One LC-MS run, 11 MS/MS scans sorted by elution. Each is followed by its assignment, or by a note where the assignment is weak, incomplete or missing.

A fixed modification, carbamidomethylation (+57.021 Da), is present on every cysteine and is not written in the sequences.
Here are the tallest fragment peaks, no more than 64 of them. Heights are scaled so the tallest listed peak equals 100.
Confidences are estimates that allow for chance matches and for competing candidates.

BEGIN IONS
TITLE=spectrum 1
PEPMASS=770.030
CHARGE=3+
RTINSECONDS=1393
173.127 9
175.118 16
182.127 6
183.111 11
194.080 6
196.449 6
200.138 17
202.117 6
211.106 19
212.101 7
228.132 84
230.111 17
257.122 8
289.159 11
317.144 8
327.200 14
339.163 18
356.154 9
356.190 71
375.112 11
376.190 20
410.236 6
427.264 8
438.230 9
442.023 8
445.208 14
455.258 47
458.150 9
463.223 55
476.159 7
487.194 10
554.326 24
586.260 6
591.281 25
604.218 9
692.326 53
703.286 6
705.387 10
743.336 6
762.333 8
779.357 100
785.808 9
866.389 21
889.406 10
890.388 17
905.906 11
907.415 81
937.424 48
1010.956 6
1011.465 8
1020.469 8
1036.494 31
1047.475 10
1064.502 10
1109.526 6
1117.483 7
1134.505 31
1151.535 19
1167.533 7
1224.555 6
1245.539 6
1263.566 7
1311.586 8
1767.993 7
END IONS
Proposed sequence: no peptide assigned
Precursor neutral mass: 2307.068 Da

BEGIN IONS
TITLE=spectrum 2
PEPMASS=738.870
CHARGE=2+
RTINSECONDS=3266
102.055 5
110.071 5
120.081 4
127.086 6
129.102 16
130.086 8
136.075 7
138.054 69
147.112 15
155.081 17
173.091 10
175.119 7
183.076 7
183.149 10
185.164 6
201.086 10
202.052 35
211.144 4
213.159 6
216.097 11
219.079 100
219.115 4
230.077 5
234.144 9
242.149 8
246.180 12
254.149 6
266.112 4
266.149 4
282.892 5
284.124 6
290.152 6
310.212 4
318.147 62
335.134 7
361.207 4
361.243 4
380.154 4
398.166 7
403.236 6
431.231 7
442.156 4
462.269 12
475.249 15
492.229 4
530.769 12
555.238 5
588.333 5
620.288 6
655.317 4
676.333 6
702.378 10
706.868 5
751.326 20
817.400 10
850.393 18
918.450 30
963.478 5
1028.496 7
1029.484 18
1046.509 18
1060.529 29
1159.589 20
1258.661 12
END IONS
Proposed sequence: unassigned
Precursor neutral mass: 1475.725 Da
Some peaks fit a peptide that may have been co-isolated: EATNPLVMQEESK, charge 2, m/z 738.36; its peaks: y1 147.112, b2 201.086, y2 234.144, y4 492.229, y5 620.288, y6 751.326, y7 850.393, y8 963.478, y9 1060.529

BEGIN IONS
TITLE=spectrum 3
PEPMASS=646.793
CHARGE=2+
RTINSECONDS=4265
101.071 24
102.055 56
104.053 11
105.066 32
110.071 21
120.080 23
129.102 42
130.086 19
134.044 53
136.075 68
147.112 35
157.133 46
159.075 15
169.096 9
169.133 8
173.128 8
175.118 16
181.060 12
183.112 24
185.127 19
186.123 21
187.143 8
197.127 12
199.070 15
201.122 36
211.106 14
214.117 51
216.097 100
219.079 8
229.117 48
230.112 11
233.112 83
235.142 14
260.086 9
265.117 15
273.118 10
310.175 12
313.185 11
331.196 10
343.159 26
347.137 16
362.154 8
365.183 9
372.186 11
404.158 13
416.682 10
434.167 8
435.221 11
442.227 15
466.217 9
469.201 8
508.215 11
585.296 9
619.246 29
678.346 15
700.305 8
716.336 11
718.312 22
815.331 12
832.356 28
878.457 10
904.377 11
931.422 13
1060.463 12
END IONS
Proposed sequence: no peptide assigned
Precursor neutral mass: 1291.571 Da

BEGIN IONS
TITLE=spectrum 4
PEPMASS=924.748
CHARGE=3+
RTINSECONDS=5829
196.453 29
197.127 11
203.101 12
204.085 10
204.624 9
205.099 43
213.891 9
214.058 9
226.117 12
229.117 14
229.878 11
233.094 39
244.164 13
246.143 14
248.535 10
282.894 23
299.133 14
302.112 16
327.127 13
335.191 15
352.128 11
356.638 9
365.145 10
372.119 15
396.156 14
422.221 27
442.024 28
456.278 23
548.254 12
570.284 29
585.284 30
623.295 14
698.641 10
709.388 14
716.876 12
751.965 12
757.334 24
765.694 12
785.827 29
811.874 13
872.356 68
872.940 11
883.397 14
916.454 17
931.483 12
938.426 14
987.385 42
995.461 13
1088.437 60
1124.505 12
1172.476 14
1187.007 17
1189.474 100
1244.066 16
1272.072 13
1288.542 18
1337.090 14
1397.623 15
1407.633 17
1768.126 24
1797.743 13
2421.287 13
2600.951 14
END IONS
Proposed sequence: no reliable match
Precursor neutral mass: 2771.222 Da
Some peaks fit a peptide that may have been co-isolated: TMYGLDSGIQSGATTVTTDDGDYSTSK, charge 3, m/z 924.42; its peaks: b2 233.094, y3 335.191, b3 396.156, y5 585.284, y7 757.334, b9 938.426, y9 987.385, y10 1088.437

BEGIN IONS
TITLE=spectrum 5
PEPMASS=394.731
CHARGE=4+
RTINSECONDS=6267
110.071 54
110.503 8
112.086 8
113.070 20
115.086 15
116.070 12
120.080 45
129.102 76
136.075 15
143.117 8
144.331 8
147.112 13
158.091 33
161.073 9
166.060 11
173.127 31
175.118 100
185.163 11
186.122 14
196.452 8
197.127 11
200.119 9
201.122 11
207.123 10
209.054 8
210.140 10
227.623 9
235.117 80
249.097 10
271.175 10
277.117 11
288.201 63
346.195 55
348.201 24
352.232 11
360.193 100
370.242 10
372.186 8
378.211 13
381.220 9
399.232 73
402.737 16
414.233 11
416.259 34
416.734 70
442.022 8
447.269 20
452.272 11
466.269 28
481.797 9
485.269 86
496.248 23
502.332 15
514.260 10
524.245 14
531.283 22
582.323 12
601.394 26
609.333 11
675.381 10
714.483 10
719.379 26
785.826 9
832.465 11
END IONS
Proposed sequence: AGKLDPHLVLDQLR with an M+1 precursor - 90%
Monoisotopic mass: 1573.8940 Da
Precursor neutral mass: 1574.895 Da (M+1 peak)
What each peak is:
  110.071 imm(H)
  112.086 imm(R-NH3)
  120.080 b3-H2O 2+
  158.091 y1-NH3
  175.118 y1
  186.122 int. GK
  200.119 y3-NH3 2+
  207.123 int. PH-CO
  235.117 int. PH
  271.175 y2-NH3
  288.201 y2
  348.201 int. PHL
  352.232 b4-H2O
  360.193 b7 2+
  370.242 b4
  399.232 y3-NH3
  414.233 int. GKLD
  416.259 y3
  416.734 b8 2+
  447.269 int. PHLV
  466.269 b9 2+
  485.269 b5
  514.260 y4-NH3
  531.283 y4
  582.323 b6
  675.381 int. PHLVLD
  719.379 b7
  832.465 b8

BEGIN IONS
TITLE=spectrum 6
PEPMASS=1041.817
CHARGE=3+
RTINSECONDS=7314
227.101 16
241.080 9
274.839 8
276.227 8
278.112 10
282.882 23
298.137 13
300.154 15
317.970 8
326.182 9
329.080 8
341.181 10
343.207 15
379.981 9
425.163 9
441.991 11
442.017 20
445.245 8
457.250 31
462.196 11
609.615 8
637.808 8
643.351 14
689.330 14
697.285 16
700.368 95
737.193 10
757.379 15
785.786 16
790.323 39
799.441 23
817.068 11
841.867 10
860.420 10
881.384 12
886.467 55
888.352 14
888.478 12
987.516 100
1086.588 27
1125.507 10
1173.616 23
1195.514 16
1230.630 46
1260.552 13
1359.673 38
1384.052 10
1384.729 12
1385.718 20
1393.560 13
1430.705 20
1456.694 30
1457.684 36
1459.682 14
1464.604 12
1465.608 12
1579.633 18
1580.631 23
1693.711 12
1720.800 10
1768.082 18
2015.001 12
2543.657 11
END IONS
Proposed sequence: unknown
Precursor neutral mass: 3122.429 Da

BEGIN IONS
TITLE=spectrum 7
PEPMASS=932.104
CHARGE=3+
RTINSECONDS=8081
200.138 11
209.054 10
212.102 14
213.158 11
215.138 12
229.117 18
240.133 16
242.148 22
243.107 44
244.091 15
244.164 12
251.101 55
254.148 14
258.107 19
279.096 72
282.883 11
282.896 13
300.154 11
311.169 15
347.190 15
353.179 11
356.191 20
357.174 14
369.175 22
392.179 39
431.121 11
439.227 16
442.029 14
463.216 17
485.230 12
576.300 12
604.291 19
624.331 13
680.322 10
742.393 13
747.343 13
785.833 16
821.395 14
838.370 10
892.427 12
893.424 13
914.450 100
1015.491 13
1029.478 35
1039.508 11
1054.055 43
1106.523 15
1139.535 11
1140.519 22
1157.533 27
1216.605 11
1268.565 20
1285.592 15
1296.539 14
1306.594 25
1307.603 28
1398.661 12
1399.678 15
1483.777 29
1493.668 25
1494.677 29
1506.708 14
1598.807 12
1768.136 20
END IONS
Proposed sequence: unassigned
Precursor neutral mass: 2793.290 Da

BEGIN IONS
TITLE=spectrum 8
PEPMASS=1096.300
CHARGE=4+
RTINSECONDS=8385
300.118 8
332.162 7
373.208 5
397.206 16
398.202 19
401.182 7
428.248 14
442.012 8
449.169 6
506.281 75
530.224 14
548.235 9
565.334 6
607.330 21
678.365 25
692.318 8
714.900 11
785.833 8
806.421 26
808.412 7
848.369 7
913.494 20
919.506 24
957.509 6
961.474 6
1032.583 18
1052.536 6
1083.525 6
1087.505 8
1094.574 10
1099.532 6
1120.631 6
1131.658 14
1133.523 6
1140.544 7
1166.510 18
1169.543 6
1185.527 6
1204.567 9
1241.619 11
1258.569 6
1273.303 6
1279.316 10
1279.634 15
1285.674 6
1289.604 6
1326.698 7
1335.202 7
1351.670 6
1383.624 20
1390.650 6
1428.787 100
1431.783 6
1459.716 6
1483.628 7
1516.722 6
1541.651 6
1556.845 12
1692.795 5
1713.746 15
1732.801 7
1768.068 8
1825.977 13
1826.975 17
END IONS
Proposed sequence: no reliable match
Precursor neutral mass: 4381.171 Da

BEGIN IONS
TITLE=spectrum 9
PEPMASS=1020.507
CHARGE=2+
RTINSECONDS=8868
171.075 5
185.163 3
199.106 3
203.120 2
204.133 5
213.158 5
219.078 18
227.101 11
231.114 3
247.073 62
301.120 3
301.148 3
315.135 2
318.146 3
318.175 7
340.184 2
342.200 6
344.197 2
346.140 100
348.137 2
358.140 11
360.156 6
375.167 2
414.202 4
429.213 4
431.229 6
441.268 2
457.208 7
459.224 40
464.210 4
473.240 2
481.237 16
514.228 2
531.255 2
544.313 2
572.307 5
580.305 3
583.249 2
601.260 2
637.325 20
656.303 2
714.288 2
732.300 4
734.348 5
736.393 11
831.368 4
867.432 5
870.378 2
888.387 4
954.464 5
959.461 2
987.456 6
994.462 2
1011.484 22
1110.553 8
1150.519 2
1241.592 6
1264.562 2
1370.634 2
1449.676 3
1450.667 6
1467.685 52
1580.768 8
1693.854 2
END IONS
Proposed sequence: unidentified
Precursor neutral mass: 2038.999 Da

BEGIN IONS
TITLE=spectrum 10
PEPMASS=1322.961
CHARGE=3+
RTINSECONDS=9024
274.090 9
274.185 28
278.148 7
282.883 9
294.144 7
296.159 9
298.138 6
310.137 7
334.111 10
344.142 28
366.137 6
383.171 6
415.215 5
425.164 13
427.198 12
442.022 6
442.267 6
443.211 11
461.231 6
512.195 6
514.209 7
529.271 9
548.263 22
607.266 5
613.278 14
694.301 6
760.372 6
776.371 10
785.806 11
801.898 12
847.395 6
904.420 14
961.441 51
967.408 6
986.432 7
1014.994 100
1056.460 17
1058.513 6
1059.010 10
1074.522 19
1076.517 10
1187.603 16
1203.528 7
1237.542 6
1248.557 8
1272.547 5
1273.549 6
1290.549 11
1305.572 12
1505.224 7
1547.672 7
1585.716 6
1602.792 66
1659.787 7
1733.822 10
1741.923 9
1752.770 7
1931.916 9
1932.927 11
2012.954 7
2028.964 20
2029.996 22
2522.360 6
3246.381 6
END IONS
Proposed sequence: no reliable match
Precursor neutral mass: 3965.861 Da

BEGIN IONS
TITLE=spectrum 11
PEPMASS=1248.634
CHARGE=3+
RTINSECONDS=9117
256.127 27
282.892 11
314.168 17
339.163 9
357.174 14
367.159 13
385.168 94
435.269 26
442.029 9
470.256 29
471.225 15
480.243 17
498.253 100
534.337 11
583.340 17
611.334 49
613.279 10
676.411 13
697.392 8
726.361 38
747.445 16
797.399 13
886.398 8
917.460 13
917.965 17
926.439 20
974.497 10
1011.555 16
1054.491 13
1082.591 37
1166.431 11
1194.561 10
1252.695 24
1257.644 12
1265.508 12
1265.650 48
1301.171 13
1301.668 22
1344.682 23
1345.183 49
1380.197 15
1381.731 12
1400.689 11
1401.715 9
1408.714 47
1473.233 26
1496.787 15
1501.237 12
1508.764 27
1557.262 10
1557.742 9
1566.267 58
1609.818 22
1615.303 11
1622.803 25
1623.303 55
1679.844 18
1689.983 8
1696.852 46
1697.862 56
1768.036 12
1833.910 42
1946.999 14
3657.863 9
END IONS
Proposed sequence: no peptide assigned
Precursor neutral mass: 3742.880 Da

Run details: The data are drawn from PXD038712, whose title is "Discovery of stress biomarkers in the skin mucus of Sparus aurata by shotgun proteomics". Species sampled: Sparus aurata. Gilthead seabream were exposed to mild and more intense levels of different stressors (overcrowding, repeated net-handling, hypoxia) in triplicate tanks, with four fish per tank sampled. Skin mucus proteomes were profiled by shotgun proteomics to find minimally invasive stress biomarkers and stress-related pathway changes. Sample details: material: skin mucus; treatment: hypoxia. Digest: trypsin. MS instrument: Q Exactive.